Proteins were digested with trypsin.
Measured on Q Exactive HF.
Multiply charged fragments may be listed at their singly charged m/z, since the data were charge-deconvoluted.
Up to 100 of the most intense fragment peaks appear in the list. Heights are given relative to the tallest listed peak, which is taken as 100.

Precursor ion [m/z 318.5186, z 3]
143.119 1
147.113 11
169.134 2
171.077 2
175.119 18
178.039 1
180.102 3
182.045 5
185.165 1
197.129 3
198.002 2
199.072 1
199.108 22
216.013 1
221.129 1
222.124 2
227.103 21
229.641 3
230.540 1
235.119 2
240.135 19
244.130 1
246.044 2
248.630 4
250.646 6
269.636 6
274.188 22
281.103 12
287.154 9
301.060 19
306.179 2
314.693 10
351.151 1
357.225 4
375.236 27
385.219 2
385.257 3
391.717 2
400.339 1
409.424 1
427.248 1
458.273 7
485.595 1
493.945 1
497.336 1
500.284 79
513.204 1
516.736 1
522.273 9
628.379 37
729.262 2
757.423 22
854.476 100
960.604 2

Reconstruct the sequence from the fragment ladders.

Charge 3+ and m/z 318.5186 put the neutral mass of the precursor at 952.534 Da.

y ladder, read from the C-terminal end, beginning with water plus a proton (19.018):
y1 175.119: +156.101 = R
y2 274.188: +99.069 = V
y4 500.284: +226.096 = perhaps E + P (order unknown)
y5 628.379: +128.095 = K
y6 757.423: +129.044 = E
y7 854.476: +97.053 = P
From the final y ion to the whole peptide (MH+): 99.07 = V

Putting the steps together: VPEK<gap 226.096>VR. This is not a full sequence.

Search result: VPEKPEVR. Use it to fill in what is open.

PE weighs 226.095, for the gap of 226.096.
Calculated mass 952.534 Da; observed 952.534 Da.

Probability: 99%
Fragment assignments:
ion	m/z
a2	169.134
y1	175.119
b2	197.129
internal-PE-CO	199.108
internal-PE	227.103
y4²⁺	250.646
y2	274.188
y5-NH3²⁺	306.179
y5²⁺	314.693
y3-H2O	385.219
y4	500.284
y5	628.379
y6	757.423
y7	854.476